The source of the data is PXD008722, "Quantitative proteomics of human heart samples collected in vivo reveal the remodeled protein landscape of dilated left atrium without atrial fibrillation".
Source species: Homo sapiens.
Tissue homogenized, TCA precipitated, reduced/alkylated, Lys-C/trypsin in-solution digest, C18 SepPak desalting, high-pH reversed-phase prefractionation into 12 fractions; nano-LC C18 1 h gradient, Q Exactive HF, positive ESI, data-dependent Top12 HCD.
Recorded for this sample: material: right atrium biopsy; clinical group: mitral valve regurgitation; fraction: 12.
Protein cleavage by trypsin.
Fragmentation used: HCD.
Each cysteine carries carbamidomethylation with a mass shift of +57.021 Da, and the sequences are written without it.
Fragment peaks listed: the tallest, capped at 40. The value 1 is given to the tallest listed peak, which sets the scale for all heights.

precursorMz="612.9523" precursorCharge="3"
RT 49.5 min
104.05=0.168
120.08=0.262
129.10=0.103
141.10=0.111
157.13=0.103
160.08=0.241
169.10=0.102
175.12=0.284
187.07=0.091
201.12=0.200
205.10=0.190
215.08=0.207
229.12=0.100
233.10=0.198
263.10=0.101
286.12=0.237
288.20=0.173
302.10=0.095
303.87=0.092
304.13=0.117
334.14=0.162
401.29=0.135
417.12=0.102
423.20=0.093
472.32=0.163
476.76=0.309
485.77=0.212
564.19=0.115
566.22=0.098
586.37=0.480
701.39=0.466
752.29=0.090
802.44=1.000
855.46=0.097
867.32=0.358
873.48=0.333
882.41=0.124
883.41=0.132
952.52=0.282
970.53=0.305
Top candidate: MTAFDADDPATDNALLR, 99%
Calculated mass: 1835.8360 Da
Mass error: -0.5 ppm
Intensity explained: 84%
Backbone bonds with an ion: 13 of 16
Protein match: Cadherin-13 (CDH13, P55290)
Location: 267-283
Organism: Homo sapiens
Observed mass: 1835.835 Da
Fragment matches:
* 175.12 = y1 +R
* 288.20 = y2 +L
* 401.29 = y3 +L
* 472.32 = y4 +A
* 586.37 = y5 +N
* 701.39 = y6 +D
* 802.44 = y7 +T
* 873.48 = y8 +A
* 970.53 = y9 +P
* 485.77 = y9++
* 233.10 = b2 +MT
* 304.13 = b3 +A
* 566.22 = b5 +FD
* 752.29 = b7 +AD
* 867.32 = b8 +D
* 855.46 = y8-H2O
* 952.52 = y9-H2O
* 476.76 = y9-H2O++
* 215.08 = b2-H2O
* 286.12 = b3-H2O
* 205.10 = a2
* 141.10 = internal-PA-CO
* 169.10 = internal-PA
* 187.07 = internal-DA
* 263.10 = internal-FD
* 302.10 = internal-DAD
* 334.14 = internal-AFD
* 417.12 = internal-DADD
* 104.05 = imm M
* 120.08 = imm F